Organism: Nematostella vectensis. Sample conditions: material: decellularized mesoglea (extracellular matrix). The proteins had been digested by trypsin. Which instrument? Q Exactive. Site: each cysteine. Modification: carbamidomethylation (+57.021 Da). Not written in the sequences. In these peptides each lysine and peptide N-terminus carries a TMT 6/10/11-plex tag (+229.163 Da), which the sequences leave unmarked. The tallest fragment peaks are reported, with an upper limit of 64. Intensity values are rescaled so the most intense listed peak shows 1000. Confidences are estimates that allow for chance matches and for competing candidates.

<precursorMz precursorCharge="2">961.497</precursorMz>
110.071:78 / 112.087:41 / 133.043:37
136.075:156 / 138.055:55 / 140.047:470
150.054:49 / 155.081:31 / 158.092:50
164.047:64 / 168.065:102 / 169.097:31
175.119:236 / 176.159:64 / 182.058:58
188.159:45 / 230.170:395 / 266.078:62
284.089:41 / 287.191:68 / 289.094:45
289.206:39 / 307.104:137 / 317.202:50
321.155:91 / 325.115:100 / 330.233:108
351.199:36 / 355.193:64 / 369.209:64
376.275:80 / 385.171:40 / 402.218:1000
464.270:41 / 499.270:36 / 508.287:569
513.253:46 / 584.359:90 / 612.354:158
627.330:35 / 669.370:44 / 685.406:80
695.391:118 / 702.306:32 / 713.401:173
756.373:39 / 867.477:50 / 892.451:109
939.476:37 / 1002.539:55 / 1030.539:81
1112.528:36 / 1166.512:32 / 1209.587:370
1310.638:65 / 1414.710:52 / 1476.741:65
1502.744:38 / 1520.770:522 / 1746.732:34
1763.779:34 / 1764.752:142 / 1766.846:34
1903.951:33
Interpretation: GDPLTPGYPATDGIYR (0.99)
Mods: only the fixed ones | Formula: C84[13C]4H133N20[15N]O27 | Explained intensity: 65% | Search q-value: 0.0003 | Source protein: Aminopeptidase NAALADL1 (NEMVEDRAFT_v1g99196, A7RZU1) | Position in protein: 183-198 | Taxon: Nematostella vectensis | Precursor neutral mass: 1920.979 Da | Residues the ladder does not order: P9-D12, G13-Y15
Assigned peaks: 175.119 y(1)+ +R, 508.287 y(4)+ +GIY, 892.451 y(8)+, 1112.528 y(10)+ +GY, 1209.587 y(11)+ +P, 1310.638 y(12)+ +T, 1520.770 y(14)+ +PL, 287.191 b(1)+ +G, 402.218 b(2)+ +D, 499.270 b(3)+ +P, 612.354 b(4)+ +L, 713.401 b(5)+ +T, 867.477 b(7)+ +PG, 1030.539 b(8)+ +Y, 1414.710 b(12)+, 158.092 y(1)-NH3+, 321.155 y(2)-NH3+, 695.391 b(5)-H2O+, 584.359 a(4)+, 685.406 a(5)+, 1002.539 a(8)+, 155.081 PG internal, 169.097 PA internal, 385.171 PATD internal, 112.087 Imm-R-NH3, 136.075 Imm-Y, 230.170 tag ion